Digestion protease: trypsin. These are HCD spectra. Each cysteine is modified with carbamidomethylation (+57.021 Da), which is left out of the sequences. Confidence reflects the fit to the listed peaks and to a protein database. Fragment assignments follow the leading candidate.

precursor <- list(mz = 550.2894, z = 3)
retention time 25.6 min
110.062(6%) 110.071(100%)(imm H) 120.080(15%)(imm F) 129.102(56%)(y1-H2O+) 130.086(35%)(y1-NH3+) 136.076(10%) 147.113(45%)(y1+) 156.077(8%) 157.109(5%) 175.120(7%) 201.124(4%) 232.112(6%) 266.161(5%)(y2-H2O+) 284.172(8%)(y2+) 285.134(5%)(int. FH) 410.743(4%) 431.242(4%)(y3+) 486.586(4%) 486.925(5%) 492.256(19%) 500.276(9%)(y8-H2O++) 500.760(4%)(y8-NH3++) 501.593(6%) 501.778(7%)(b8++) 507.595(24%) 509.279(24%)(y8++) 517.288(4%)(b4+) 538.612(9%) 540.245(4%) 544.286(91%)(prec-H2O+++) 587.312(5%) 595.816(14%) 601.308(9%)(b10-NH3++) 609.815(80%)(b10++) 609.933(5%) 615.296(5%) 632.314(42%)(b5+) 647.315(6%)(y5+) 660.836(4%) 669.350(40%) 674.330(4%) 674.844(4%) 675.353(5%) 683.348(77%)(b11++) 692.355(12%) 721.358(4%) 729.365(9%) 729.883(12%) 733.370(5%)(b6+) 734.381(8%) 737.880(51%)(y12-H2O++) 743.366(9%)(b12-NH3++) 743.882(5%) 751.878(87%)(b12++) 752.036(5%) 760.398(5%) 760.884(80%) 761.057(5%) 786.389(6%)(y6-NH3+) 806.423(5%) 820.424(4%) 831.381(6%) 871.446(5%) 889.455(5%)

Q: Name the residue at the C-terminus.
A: Lysine, i.e. K.

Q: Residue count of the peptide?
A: Length: 13 residues.

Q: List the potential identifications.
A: {"RFVNDTLRSEFHK": "confident"}